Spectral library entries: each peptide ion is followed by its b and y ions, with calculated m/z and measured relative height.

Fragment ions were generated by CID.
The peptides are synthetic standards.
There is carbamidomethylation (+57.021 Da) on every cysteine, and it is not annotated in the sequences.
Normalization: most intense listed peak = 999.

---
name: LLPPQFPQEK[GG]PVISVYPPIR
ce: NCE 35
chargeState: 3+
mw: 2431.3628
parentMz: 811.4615
mz: [482.309,570.842,645.372,646.854,696.408,744.440,793.461,831.472,868.988,894.506,944.556,976.038,1055.078,1103.605,1140.678]
rel_int: [363,182,545,182,91,182,91,454,91,91,182,91,91,999,182]
ann: ["y4+","y10++","y5+","b10++","b6+","y6+","b7+","y7+","y14++","b15++","y8+","b16++","y17++","y18++","y10+"]

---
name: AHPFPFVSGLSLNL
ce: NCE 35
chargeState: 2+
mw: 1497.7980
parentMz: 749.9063
mz: [246.145,359.229,398.711,442.227,446.261,453.224,470.737,527.279,550.277,559.345,570.795,616.366,627.338,684.359,697.346,703.398,714.388,796.414,802.467,883.446,940.468,949.535,1046.588,1053.552,1140.584,1253.668,1290.709]
rel_int: [100,30,20,10,100,80,10,80,50,10,90,80,180,999,310,230,240,260,50,120,50,10,100,320,110,280,70]
ann: ["y2+","y3+","b7++","b8++","y4+","b4+","b9++","b10++","b5+","y5+","b11++","y6+","b12++","b13++","b6+","y7+","y13++","b7+","y8+","b8+","b9+","y9+","y10+","b10+","b11+","b12+","y12+"]

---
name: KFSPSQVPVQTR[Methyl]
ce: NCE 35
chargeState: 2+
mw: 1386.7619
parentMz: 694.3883
mz: [276.171,290.182,357.219,363.203,387.711,418.241,460.255,464.764,485.771,513.291,517.309,547.287,556.807,614.362,630.341,675.346,713.430,774.414,841.489,871.467,928.521,970.536,1025.574,1098.594,1112.606,1199.642,1259.674]
rel_int: [90,20,30,90,20,40,40,40,20,230,50,100,210,999,190,100,210,260,70,40,110,30,839,40,470,70,170]
ann: ["b2+","y2+","y6++","b3+","b7++","y3+","b4+","y8++","b9++","y9++","y4+","b5+","y10++","y5+","y11++","b6+","y6+","b7+","y7+","b8+","y8+","b9+","y9+","b10+","y10+","b11+","y11+"]

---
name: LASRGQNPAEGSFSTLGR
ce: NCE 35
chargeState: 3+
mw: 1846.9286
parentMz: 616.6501
mz: [185.128,223.640,232.140,243.145,272.160,340.690,345.224,364.196,384.206,412.722,428.262,446.272,448.241,477.238,485.283,512.757,533.304,541.273,561.283,584.789,658.323,680.373,682.334,701.839,727.385,752.363,767.405,788.895,808.905,824.437,832.411,837.416,867.930,895.474,953.469,1024.517,1081.538,1121.559]
rel_int: [10,10,110,30,20,20,100,40,30,160,40,310,939,130,30,919,809,519,340,829,500,539,60,310,310,100,330,70,190,999,150,70,100,70,509,70,10,20]
ann: ["b2+","y4++","y2+","b5++","b3+","y6++","y3+","b7++","y7++","b8++","b4+","y4+","b9++","y9++","b5+","y10++","y5+","b11++","y11++","b12++","b13++","y6+","y13++","b14++","b7+","b15++","y7+","y15++","b16++","b8+","y16++","b17++","y17++","b9+","y9+","b10+","b11+","y11+"]

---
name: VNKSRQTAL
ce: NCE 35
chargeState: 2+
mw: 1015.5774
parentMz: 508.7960
mz: [203.139,214.119,215.126,304.187,342.214,357.206,402.240,407.730,429.246,432.245,443.249,459.262,585.347,588.346,675.378,713.405,803.473,814.453,885.490]
rel_int: [50,250,17,17,83,50,899,183,183,50,999,932,100,150,966,117,433,50,50]
ann: ["y2+","b2+","b4++","y3+","b3+","b6++","y7++","b7++","b4+","y4+","b8++","y8++","b5+","y5+","y6+","b6+","y7+","b7+","b8+"]

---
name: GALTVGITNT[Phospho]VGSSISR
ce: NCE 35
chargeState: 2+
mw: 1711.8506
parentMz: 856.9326
mz: [242.150,262.151,343.198,375.235,442.266,443.705,462.267,499.287,500.727,549.299,551.250,606.321,607.792,612.372,636.303,685.837,705.389,713.419,736.361,792.903,827.462,828.422,886.403,1000.446,1008.476,1101.494,1107.545,1164.566,1214.578,1251.598,1271.599,1338.630,1370.667,1451.714,1471.715,1538.746,1584.799]
rel_int: [30,40,50,70,90,90,180,50,50,230,70,999,240,130,70,130,280,130,519,150,210,539,160,300,70,619,160,40,160,80,549,10,100,70,80,50,50]
ann: ["b3+","y2+","b4+","y3+","b5+","y8++","y4+","b6+","y9++","y5+","y10++","y6+","y11++","b7+","y12++","y13++","y7+","b8+","y14++","y15++","b9+","y16++","y8+","y9+","b10+","y10+","b11+","b12+","y11+","b13+","y12+","b14+","y13+","b15+","y14+","b16+","y15+"]

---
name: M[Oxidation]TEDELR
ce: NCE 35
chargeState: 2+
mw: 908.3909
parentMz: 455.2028
mz: [175.119,249.090,288.203,378.133,381.685,417.246,532.273,622.202,661.315]
rel_int: [200,599,699,300,100,400,699,100,999]
ann: ["y1+","b2+","y2+","b3+","y6++","y3+","y4+","b5+","y5+"]

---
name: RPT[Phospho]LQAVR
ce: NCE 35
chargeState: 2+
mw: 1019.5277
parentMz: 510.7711
mz: [175.119,237.145,254.161,274.187,274.633,338.663,345.224,374.181,384.194,423.715,435.175,473.283,548.259,586.367,676.318,747.355,767.381,846.423,864.434]
rel_int: [729,999,929,70,20,70,110,10,10,20,110,130,30,699,80,40,420,130,20]
ann: ["y1+","y4++","b2+","y2+","b4++","b5++","y3+","b6++","y6++","b7++","b3+","y4+","b4+","y5+","b5+","b6+","y6+","b7+","y7+"]

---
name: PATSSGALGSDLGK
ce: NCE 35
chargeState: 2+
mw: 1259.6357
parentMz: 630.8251
mz: [204.134,270.145,317.218,357.177,380.714,409.224,432.245,444.209,501.230,519.277,546.780,572.267,576.299,582.299,685.352,689.383,742.373,760.420,817.441,829.405,904.473,944.432,991.505,1057.516,1092.553,1114.537,1163.590]
rel_int: [60,180,320,90,30,40,90,150,70,200,80,150,999,30,310,579,60,230,879,40,589,380,559,110,889,60,160]
ann: ["y2+","b3+","y3+","b4+","y8++","y9++","y4+","b5+","b6+","y5+","y12++","b7+","y6+","y13++","b8+","y7+","b9+","y8+","y9+","b10+","y10+","b11+","y11+","b12+","y12+","b13+","y13+"]

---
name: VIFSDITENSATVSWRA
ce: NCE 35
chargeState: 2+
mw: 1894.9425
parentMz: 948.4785
mz: [432.235,519.267,562.287,618.336,675.371,719.383,725.352,768.868,776.419,790.421,842.402,877.453,898.944,903.955,905.461,991.496,1019.504,1106.536,1120.538,1177.573,1221.586,1278.621,1334.670,1377.690,1449.697,1464.722,1536.729,1650.801,1683.797]
rel_int: [100,999,60,170,90,220,20,10,70,120,140,90,40,210,110,160,50,80,110,90,240,80,60,290,20,50,30,20,10]
ann: ["y3+","y4+","b5+","y5+","b6+","y6+","y13++","y14++","b7+","y7+","y15++","y8+","y16++","b16++","b8+","y9+","b9+","b10+","y10+","b11+","y11+","b12+","y12+","b13+","y13+","b14+","y14+","b15+","y15+"]

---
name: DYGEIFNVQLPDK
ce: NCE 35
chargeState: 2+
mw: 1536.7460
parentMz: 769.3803
mz: [262.140,279.098,336.119,350.205,359.193,465.162,472.277,537.303,578.246,600.335,601.824,630.335,699.404,711.867,725.314,813.446,839.357,938.425,960.515,1066.484,1073.599,1179.568,1202.642,1259.663,1391.648]
rel_int: [40,70,50,20,699,260,500,10,320,400,100,110,200,50,230,380,80,330,999,330,470,729,30,150,30]
ann: ["y2+","b2+","b3+","y6++","y3+","b4+","y4+","y9++","b5+","y5+","y10++","y11++","y6+","y12++","b6+","y7+","b7+","b8+","y8+","b9+","y9+","b10+","y10+","y11+","b12+"]

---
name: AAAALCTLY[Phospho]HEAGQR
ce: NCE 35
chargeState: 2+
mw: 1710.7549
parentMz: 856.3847
mz: [285.156,303.178,360.199,398.240,431.236,527.229,558.270,560.279,576.749,577.753,641.270,657.768,659.318,676.789,697.338,705.300,714.310,749.829,769.329,772.402,785.348,820.866,940.367,1015.432,1053.451,1152.491,1154.499,1281.533,1314.530,1352.570,1409.592,1427.614,1498.651,1537.651]
rel_int: [90,70,250,150,450,50,90,290,10,90,100,559,140,30,929,250,739,699,90,200,899,490,899,170,619,220,999,450,480,250,90,200,40,130]
ann: ["b4+","y2+","y3+","b5+","y4+","y8++","b6+","y5+","b10++","y9++","b11++","y10++","b7+","b12++","y6+","b13++","y11++","y12++","b14++","b8+","y13++","y14++","y7+","b9+","y8+","b10+","y9+","b11+","y10+","b12+","b13+","y11+","y12+","b14+"]

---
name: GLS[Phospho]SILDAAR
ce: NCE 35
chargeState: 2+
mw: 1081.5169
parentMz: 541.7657
mz: [171.113,175.119,246.156,317.193,329.698,338.111,373.214,425.143,432.220,456.713,513.255,545.304,651.311,658.388,745.420,766.338,837.375,908.412,912.419]
rel_int: [30,80,50,210,40,40,10,30,310,999,509,10,80,80,70,50,30,30,70]
ann: ["b2+","y1+","y2+","y3+","y6++","b3+","y7++","b4+","y4+","y8++","y9++","y5+","b6+","y6+","y7+","b7+","b8+","b9+","y8+"]

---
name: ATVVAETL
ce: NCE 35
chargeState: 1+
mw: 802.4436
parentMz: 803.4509
mz: [272.160,362.192,371.229,433.229,442.266,532.298,571.309,631.366,672.356]
rel_int: [38,13,128,38,179,154,628,51,999]
ann: ["b3+","y3+","b4+","y4+","b5+","y5+","b6+","y6+","b7+"]